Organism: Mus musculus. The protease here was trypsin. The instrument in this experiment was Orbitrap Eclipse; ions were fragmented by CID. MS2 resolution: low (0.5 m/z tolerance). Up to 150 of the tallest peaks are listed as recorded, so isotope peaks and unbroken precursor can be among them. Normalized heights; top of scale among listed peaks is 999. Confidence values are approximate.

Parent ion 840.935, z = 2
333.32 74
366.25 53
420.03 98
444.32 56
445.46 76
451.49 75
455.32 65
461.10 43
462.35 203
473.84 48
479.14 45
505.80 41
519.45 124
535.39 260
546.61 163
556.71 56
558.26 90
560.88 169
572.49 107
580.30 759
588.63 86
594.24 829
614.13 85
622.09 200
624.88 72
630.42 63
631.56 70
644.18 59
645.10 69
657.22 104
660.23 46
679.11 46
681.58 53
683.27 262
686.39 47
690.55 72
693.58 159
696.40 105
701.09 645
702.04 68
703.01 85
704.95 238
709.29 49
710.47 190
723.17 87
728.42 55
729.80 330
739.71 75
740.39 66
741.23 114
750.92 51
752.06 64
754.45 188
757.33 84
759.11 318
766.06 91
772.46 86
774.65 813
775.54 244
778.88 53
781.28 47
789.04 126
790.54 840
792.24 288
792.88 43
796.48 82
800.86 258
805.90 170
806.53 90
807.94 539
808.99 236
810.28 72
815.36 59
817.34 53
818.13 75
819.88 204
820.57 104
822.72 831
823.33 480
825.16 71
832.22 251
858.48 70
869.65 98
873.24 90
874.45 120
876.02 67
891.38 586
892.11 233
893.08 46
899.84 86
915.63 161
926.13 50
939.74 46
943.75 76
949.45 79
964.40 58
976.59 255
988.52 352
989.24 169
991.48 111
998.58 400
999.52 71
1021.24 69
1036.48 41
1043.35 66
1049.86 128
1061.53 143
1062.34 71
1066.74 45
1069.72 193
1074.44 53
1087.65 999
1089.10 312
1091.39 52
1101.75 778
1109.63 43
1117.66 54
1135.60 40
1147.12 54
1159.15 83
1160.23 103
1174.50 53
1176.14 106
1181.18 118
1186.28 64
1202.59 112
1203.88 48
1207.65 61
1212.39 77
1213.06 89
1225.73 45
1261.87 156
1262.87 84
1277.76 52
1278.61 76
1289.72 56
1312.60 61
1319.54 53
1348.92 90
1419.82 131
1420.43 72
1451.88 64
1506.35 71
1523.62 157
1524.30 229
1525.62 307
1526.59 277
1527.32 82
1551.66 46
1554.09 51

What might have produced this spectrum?
(+304.21)-SSTPLPTVSSSAEN
Assignment confidence: 99%
Runners-up: none in contention

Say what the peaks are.
420.03: y4 | 594.24: y6 | 891.38: y9 | 1202.59: y12 | 1289.72: y13 | 580.30: b3 | 790.54: b5 | 988.52: b7 | 1087.65: b8 | 1419.82: b12 | 772.46: b5-H2O | 1069.72: b8-H2O | 832.22: parent-H2O++

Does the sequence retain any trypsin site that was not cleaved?
No site was missed.